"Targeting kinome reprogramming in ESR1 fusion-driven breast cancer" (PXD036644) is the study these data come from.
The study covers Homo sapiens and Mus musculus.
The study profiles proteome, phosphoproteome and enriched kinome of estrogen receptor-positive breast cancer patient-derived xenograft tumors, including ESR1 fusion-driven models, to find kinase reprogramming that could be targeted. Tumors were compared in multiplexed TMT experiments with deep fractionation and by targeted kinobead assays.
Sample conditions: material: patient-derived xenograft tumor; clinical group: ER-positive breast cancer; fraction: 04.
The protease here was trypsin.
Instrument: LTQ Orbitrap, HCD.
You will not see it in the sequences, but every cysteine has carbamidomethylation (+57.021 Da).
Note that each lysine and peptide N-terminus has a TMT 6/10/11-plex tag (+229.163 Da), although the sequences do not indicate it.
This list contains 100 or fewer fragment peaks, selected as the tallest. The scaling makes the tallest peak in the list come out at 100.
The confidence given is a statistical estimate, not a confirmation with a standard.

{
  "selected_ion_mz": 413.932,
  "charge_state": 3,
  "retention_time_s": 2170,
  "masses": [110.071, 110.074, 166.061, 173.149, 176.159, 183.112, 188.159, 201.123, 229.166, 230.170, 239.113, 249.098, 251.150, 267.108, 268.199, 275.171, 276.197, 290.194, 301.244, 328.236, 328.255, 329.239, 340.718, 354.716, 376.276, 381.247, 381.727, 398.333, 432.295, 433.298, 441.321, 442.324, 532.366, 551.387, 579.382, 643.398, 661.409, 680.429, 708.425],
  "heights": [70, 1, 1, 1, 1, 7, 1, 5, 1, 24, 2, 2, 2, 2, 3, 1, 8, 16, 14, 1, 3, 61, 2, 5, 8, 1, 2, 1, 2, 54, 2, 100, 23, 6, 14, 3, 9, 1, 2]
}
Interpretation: VIHEVGK
How sure: secure
Mods: only the fixed ones; Formula: C51[13C]8H100N12[15N]2O14; Monoisotopic mass: 1238.7753 Da; Intensity explained: 90%; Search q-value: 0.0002; Protein: Ataxin-10 (Atxn10, P28658); Protein's organism: Mus musculus; Observed mass: 1238.774 Da; Order taken from the database: none
Peaks accounted for: 110.071 is immonium H; 230.170 is whole tag; 239.113 is int HE-CO; 249.098 is int HE-H2O; 251.150 is int IH; 267.108 is int HE; 290.194 is b3 2+; 301.244 is a1; 329.239 is b1; 354.716 is b4 2+; 376.276 is y1; 433.298 is y2; 442.324 is b2; 532.366 is y3; 551.387 is a3; 579.382 is b3; 643.398 is y4-H2O; 661.409 is y4; 680.429 is a4; 708.425 is b4